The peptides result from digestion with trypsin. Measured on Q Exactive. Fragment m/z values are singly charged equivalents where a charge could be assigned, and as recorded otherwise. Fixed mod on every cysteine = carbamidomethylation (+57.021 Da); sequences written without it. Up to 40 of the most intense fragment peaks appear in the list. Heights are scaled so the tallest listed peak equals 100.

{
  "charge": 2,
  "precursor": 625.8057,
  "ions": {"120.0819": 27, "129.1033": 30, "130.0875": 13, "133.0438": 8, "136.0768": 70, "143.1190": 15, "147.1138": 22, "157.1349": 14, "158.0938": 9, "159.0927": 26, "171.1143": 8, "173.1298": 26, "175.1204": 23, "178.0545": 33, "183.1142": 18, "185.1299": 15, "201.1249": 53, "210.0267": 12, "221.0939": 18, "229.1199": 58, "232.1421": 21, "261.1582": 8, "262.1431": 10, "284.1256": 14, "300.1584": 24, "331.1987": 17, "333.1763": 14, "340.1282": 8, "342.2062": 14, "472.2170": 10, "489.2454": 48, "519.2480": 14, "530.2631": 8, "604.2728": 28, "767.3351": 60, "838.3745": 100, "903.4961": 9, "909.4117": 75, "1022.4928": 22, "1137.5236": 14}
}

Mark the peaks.
175.1204	y1 +R
232.1421	y2 +G
489.2454	y4 +QE
604.2728	y5 +D
767.3351	y6 +Y
838.3745	y7 +A
909.4117	y8 +A
1022.4928	y9 +L
1137.5236	y10 +D
229.1199	b2 +LD
342.2062	b3 +L
158.0938	y1-NH3
472.2170	y4-NH3
201.1249	a2
157.1349	int LA-CO
185.1299	int LA
300.1584	int DLA
136.0768	immonium Y

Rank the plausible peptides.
{"LDLAAYDQEGR": "firm"}

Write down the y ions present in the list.
y1, y2, y4, y5, y6, y7, y8, y9 and y10.

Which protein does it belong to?
Nuclear pore membrane glycoprotein 210 (NUP210, Q8TEM1), residues 787 to 797.